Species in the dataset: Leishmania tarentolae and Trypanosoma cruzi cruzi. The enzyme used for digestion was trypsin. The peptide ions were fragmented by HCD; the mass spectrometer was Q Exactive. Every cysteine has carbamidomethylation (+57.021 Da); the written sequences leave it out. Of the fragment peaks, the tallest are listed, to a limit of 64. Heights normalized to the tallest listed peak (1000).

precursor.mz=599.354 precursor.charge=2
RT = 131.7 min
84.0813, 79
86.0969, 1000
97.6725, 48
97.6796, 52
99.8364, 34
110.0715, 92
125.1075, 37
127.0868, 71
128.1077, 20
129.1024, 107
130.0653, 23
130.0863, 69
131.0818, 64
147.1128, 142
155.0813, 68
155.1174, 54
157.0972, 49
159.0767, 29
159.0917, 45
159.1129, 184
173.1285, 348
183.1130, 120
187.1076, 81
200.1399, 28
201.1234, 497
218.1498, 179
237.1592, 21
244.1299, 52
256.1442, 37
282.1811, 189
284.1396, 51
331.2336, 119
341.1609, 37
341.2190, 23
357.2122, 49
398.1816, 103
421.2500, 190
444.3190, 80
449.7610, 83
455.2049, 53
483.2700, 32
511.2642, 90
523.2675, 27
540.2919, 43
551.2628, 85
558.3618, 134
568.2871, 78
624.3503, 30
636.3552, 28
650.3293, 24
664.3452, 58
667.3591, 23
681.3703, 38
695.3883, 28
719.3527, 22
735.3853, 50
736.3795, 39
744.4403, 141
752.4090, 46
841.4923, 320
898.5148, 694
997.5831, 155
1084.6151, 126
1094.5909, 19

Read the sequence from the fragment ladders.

The precursor at m/z 599.354 with charge 2+ has a neutral mass of 1196.693 Da.

Beginning at water plus a proton (19.018), read the y ions from the C-terminus:
y1 147.1128: +128.0950 = K
y2 218.1498: +71.0370 = A
y3 331.2336: +113.0838 = L/I
y4 444.3190: +113.0854 = L/I
y5 558.3618: +114.0428 = N
y6 744.4403: +186.0785 = W
y7 841.4923: +97.0520 = P
y8 898.5148: +57.0225 = G
y9 997.5831: +99.0683 = V
y10 1084.6151: +87.0320 = S
Between the last y ion and the whole peptide (MH+): 113.09 = L/I

b ladder, read from the N-terminal end, beginning with a proton (1.007):
b2 201.1234: +200.1161 = maybe L/I + S, or T + V; order not shown
b? 357.2122: +156.0888 = maybe R, or G + V; order not shown

The peptide LSVGPWNILAK is the match, with a theoretical mass of 1196.692 Da. Note that the steps do not separate L from I.

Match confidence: 99%
What each peak is:
147.1128,y1
218.1498,y2
331.2336,y3
444.3190,y4
558.3618,y5
744.4403,y6
841.4923,y7
421.2500,y7^2
898.5148,y8
449.7610,y8^2
997.5831,y9
1084.6151,y10
201.1234,b2
357.2122,b4
129.1024,y1-H2O
130.0863,y1-NH3
200.1399,y2-H2O
183.1130,b2-H2O
282.1811,b3-H2O
736.3795,b7-H2O
173.1285,a2
127.0868,int(GP-CO)
155.0813,int(GP)
157.0972,int(VG)
159.1129,int(SV-CO)
187.1076,int(SV)
244.1299,int(SVG)
256.1442,int(PW-CO)
284.1396,int(PW)
341.1609,int(GPW)
341.2190,int(NIL)
398.1816,int(PWN)
455.2049,int(GPWN)
511.2642,int(PWNI)
624.3503,int(PWNIL)
695.3883,int(PWNILA)
84.0813,imm. K-NH3
86.0969,imm. L/I
159.0917,imm. W